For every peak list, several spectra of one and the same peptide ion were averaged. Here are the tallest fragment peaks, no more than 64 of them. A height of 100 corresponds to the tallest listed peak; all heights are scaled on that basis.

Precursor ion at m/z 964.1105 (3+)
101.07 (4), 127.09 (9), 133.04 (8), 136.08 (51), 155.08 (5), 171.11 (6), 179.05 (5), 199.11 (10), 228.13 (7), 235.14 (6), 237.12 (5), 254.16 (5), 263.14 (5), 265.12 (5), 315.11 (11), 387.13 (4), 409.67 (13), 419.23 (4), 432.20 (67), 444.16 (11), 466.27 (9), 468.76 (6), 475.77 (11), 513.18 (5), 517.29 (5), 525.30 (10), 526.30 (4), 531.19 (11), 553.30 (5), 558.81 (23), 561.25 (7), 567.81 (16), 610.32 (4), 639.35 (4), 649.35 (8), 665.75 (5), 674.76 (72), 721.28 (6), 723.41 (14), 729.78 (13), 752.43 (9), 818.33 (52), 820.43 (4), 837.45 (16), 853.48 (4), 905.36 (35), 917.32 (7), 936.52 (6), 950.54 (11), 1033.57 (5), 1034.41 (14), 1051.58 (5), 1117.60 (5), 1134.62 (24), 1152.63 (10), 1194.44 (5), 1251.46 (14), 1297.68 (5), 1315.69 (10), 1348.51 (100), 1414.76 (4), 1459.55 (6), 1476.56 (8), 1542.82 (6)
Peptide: PTPGLSGINLTTYVQPGC(+57.02)ESPC(+57.02)EPRC(+57.02) (99%)
Modifications: carbamidomethylation on C18, carbamidomethylation on C22 and carbamidomethylation on C26
Share of listed intensity explained: 86%
Protein match: Keratin-associated protein 3-1 (KRTAP3-1, Q9BYR8)
Species: Homo sapiens
Residues the ladder does not order: P1-T2, P3-L5, P24-R25
Marked peaks:
Imm-Q 101.07
PG-CO internal 127.09
Imm-C(cam) 133.04
Imm-Y 136.08
PG internal 155.08
a2 171.11
y1 179.05
b2 199.11
IN internal 228.13
YV-CO internal 235.14
TY-CO internal 237.12
PR internal 254.16
YV internal 263.14
TY internal 265.12
PGC(+57.02) internal 315.11
PC(+57.02)E internal 387.13
y6 2+ 409.67
y3 432.20
PGC(+57.02)E internal 444.16
b5 466.27
a6 525.30
PGC(+57.02)ES internal 531.19
b6 553.30
y4 561.25
b7 610.32
y11-H2O 2+ 665.75
y11 2+ 674.76
y5 721.28
b8 723.41
y12-H2O 2+ 729.78
y6 818.33
b9-NH3 820.43
b9 837.45
y7 905.36
b10 950.54
b11-H2O 1033.57
y8 1034.41
b11 1051.58
b12-H2O 1134.62
b12 1152.63
y9 1194.44
y10 1251.46
b13-H2O 1297.68
b13 1315.69
y11 1348.51
b14 1414.76
y12-NH3 1459.55
y12 1476.56
b15 1542.82

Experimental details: The biological source of the sample is Homo sapiens. Fragmentation method: HCD.